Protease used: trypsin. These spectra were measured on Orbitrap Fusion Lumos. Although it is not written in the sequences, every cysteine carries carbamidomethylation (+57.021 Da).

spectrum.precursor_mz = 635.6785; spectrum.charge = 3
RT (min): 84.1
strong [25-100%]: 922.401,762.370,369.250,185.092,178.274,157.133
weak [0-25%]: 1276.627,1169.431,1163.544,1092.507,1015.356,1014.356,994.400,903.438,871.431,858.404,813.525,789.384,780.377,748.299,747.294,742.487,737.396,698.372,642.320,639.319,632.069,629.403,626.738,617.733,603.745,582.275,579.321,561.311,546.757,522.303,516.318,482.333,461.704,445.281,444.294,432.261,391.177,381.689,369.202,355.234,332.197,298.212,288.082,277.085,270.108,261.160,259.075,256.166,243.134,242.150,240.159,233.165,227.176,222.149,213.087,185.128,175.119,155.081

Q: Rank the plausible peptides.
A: {"AILALFLAK[Acetyl]CPEEM[Oxidation]LK": "85%", "other": "15%"}

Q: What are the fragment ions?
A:
m/z 762.370: y6
m/z 381.689: y6++
m/z 922.401: y7
m/z 461.704: y7++
m/z 1092.507: y8
m/z 546.757: y8++
m/z 1163.544: y9
m/z 582.275: y9++
m/z 1276.627: y10
m/z 185.128: b2
m/z 298.212: b3
m/z 369.250: b4
m/z 482.333: b5
m/z 629.403: b6
m/z 742.487: b7
m/z 813.525: b8
m/z 698.372: y6-CH4SO
m/z 858.404: y7-CH4SO
m/z 157.133: a2
m/z 227.176: int IL
m/z 233.165: int LF-CO
m/z 242.150: int AK[Acetyl]
m/z 259.075: int EM[Oxidation]-H2O
m/z 261.160: int LF
m/z 277.085: int EM[Oxidation]
m/z 332.197: int ALF
m/z 355.234: int LAK[Acetyl]
m/z 445.281: int LALF

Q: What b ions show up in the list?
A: b2, b3, b4, b5, b6, b7 and b8.

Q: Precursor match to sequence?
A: The computed m/z is 635.6790; the error is therefore -0.8 ppm.